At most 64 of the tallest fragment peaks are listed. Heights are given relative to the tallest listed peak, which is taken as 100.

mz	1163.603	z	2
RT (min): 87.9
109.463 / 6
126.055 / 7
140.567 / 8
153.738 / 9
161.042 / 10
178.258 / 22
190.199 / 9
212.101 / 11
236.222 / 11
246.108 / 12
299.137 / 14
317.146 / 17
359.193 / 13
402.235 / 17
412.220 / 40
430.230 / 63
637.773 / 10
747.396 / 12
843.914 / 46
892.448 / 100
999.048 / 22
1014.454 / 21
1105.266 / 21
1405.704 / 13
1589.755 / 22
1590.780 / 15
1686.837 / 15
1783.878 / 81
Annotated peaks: y6 747.396; y13 1405.704; y15 1589.755; y16 1686.837; y16^2 843.914; y17 1783.878; y17^2 892.448; b3 246.108; b4 359.193; b5 430.230; b5-H2O 412.220; a5 402.235; internal PN 212.101; internal TNT-H2O 299.137; internal TNT 317.146
Peptide candidates:
1) SSAIAIPPPSPASSTNTPNLFEK (0.90)
Mods: none
Calculated mass: 2325.1852 Da
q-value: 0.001
Measured neutral mass: 2325.191 Da
Residues the ladder does not order: S1-A3, P9-S10, P11-T17, P18-K23

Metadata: The sample: organism: Saccharomyces cerevisiae. Peptides were generated by digestion with trypsin. Fragmentation = HCD.